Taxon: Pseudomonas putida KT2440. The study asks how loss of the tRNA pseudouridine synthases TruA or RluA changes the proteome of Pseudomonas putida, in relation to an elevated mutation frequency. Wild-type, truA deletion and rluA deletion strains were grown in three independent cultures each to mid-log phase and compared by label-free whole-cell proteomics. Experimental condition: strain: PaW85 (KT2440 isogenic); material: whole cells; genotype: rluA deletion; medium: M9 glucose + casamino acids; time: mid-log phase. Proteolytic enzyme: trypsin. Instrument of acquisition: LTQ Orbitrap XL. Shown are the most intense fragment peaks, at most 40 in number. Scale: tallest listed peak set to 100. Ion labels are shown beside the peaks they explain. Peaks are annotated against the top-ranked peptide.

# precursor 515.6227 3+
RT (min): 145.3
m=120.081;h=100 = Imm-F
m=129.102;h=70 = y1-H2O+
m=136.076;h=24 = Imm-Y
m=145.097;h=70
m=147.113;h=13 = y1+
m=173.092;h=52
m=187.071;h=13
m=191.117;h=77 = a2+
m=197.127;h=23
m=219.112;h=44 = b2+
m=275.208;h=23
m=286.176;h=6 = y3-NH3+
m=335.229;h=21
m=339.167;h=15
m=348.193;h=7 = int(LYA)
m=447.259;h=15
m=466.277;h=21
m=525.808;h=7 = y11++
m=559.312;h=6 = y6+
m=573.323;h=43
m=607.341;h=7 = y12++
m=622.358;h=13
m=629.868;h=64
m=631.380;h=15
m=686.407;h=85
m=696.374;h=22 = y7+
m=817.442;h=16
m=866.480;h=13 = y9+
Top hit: AFLYALAVHGQAGVK
Reliability: firm, 99%
Next best: none
Monoisotopic mass: 1543.8511 Da
Explained intensity: 45%
Backbone bonds with an ion: 7 of 14
Measured neutral mass: 1543.846 Da
Order taken from the database: A1-F2, A5-L6, A7-V8, G10-V14